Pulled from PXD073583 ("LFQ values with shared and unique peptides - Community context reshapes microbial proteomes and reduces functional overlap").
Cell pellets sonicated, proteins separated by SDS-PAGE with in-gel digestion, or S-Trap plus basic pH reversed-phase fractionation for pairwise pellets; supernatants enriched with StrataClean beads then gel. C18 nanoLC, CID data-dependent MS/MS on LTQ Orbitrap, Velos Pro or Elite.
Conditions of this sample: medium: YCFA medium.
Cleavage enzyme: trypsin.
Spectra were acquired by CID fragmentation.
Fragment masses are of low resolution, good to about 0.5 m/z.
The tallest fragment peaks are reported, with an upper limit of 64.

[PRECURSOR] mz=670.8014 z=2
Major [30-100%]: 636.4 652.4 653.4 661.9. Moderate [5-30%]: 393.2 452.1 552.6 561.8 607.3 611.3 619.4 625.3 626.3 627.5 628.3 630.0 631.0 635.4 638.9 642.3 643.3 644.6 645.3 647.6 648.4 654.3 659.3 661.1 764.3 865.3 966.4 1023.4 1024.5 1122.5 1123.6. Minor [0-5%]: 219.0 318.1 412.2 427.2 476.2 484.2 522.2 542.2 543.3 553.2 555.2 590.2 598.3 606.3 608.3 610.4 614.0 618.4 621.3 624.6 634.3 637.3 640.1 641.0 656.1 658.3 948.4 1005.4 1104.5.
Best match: AM[Oxidation]VGTTQNEAM[Oxidation]R - 99%
Chemical formula: C51H89N17O21S2 | Share of listed intensity explained: 34% | Bonds covered: 9 of 11 | Protein: Pyridinium-3,5-bisthiocarboxylic acid mononucleotide nickel insertion protein (larC, A0A1M6FAZ8) | Location: 268-279 | Stretches of unproven order: A10-R12
Explained peaks: 636.4 [y5+], 661.9 [parent-H2O++], 561.8 [y10++], 1023.4 [y9+], 1122.5 [y10+], 635.4 [y11++], 619.4 [y5-NH3+], 865.3 [y7+], 966.4 [y8+], 1123.6 [y10+ 13C], 1024.5 [y9+ 13C], 393.2 [y3+], 764.3 [y6+], 637.3 [y5+ 13C], 318.1 [b3+], 219.0 [b2+], 522.2 [y4+], 1104.5 [y10-H2O+], 476.2 [b5+], 1005.4 [y9-H2O+]